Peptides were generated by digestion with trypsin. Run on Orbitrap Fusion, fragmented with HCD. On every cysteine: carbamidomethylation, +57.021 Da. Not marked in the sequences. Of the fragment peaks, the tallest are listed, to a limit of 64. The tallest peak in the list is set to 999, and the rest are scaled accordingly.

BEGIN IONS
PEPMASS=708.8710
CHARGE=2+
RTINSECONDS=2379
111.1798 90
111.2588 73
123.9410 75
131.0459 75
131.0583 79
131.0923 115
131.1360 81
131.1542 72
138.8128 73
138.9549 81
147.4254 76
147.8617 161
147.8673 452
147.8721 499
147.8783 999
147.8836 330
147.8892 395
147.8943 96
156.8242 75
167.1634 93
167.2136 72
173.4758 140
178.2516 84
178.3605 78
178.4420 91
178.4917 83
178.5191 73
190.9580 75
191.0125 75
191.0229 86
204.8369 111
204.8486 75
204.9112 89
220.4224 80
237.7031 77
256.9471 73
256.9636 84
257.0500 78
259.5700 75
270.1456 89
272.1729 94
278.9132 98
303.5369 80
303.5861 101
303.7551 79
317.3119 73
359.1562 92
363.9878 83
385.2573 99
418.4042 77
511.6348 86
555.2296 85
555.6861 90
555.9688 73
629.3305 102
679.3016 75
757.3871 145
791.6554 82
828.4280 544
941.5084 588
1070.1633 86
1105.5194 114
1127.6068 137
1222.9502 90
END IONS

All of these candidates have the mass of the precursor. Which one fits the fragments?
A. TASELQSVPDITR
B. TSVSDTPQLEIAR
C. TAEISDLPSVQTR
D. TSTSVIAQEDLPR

Answer D: TSTSVIAQEDLPR.

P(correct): 99%
Explained peaks: 941.5084 is y8, 828.4280 is y7, 757.3871 is y6, 1127.6068 is y10, 629.3305 is y5, 385.2573 is y3, 272.1729 is y2, 359.1562 is b4-H2O